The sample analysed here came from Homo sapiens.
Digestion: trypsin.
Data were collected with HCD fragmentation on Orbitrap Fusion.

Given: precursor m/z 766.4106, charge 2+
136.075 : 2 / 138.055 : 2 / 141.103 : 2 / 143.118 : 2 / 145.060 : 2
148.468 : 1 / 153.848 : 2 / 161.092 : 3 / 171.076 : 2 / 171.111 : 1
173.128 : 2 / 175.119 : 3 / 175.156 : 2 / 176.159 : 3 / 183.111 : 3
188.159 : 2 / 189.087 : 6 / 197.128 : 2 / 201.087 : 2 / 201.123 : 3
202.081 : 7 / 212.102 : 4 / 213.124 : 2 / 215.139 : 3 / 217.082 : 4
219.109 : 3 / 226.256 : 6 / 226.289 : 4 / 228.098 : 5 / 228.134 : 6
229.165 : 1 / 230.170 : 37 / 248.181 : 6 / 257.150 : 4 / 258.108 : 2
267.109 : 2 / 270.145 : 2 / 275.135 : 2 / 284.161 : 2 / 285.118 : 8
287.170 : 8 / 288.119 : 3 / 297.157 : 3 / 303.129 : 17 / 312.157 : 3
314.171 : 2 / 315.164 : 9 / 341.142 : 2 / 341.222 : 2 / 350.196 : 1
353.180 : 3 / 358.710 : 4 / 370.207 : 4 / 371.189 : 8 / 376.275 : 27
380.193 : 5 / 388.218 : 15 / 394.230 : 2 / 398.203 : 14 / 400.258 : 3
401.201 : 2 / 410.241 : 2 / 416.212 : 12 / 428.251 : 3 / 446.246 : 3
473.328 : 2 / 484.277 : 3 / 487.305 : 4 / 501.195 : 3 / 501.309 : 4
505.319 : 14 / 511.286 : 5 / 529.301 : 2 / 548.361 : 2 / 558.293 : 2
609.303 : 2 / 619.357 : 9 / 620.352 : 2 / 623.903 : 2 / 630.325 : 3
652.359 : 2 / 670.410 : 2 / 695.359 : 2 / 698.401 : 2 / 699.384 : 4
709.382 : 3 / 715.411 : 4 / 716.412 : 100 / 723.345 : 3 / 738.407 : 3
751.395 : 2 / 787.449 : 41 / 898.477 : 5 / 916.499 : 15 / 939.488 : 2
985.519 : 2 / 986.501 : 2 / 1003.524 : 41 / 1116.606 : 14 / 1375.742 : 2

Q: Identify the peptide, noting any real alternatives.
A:
  TSGGLLSEAPNEK(tmt) [0.99]

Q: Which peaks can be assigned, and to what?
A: 376.275 = y1, 505.319 = y2, 619.357 = y3, 716.412 = y4, 787.449 = y5, 916.499 = y6, 1003.524 = y7, 1116.606 = y8, 189.087 = b2, 303.129 = b4, 416.212 = b5, 529.301 = b6, 487.305 = y2-H2O, 698.401 = y4-H2O, 699.384 = y4-NH3, 898.477 = y6-H2O, 985.519 = y7-H2O, 986.501 = y7-NH3, 171.076 = b2-H2O, 228.098 = b3-H2O, 285.118 = b4-H2O, 398.203 = b5-H2O, 511.286 = b6-H2O, 161.092 = a2, 275.135 = a4, 388.218 = a5, 143.118 = GL-CO internal, 145.060 = SG internal, 171.111 = GL internal, 173.128 = LS-CO internal, 183.111 = LS-H2O internal, 201.087 = EA internal, 201.123 = LS internal, 202.081 = SGG internal, 212.102 = PN internal, 217.082 = SE internal, 228.134 = GGL internal, 288.119 = SEA internal, 315.164 = SGGL internal, 341.142 = PNE internal, 401.201 = LSEA internal, 230.170 = cleaved tag

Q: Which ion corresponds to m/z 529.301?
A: The signal at m/z 529.301 corresponds to b6, namely the first 6 residues (TSGGLL), charge 1+.

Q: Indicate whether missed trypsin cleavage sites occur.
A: No site was missed.